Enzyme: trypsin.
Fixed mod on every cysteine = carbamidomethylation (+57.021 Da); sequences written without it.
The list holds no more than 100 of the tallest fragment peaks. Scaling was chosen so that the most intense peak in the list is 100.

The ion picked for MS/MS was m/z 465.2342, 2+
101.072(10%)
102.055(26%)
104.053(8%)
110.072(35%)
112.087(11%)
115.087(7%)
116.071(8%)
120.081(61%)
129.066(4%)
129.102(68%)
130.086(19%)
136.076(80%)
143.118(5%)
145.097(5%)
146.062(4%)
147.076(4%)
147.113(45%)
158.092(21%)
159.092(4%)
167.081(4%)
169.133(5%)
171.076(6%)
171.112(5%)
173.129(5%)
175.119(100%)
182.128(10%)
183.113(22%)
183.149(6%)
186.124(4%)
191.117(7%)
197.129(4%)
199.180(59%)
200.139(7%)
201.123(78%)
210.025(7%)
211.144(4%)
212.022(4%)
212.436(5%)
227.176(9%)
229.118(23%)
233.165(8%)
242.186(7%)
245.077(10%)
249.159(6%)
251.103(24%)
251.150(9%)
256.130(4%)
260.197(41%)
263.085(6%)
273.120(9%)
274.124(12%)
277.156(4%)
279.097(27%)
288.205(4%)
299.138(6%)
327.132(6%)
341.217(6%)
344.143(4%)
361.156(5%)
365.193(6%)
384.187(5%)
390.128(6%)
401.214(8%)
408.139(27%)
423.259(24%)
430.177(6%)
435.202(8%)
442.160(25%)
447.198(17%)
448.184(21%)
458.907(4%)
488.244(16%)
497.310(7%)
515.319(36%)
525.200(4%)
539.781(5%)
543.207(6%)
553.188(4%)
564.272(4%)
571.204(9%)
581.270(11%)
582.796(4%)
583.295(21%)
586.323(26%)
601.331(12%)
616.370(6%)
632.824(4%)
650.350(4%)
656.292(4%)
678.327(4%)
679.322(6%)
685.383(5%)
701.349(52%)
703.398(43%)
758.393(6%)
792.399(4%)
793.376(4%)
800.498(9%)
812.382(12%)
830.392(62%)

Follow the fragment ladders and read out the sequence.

With m/z 465.2342 and charge 2+, the precursor has a neutral mass of 928.454 Da.

y series read C-terminus first; origin at water plus a proton (19.018):
y1 147.113: +128.095 = K
y2 260.197: +113.084 = L/I
y3 423.259: +163.062 = Y
y4 586.323: +163.064 = Y
y5 701.349: +115.026 = D
y6 830.392: +129.043 = E
The gap from the last y ion to the whole peptide (MH+) is 99.07, which corresponds to V

b series, N-terminal end first, starting from the mass of a proton (1.007):
b2 229.118: +228.111 = maybe D + L/I, or E + V, or M + P; order not shown
b3 344.143: +115.025 = D

The sequence assigned to this spectrum is VEDYYLK, and its computed mass is 928.454 Da. Caveat: nothing in these steps tells L from I.

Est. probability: 99%
Fragment assignments: 136.076 is immonium Y; 201.123 is a2; 129.102 is y1-H2O; 830.392 is y6; 701.349 is y5; 147.113 is y1; 260.197 is y2; 408.139 is internal EDY; 102.055 is immonium E; 586.323 is y4; 442.160 is internal DYY; 423.259 is y3; 229.118 is b2; 130.086 is y1-NH3; 812.382 is y6-H2O; 571.204 is internal EDYY; 242.186 is y2-H2O; 390.128 is internal EDY-H2O; 344.143 is b3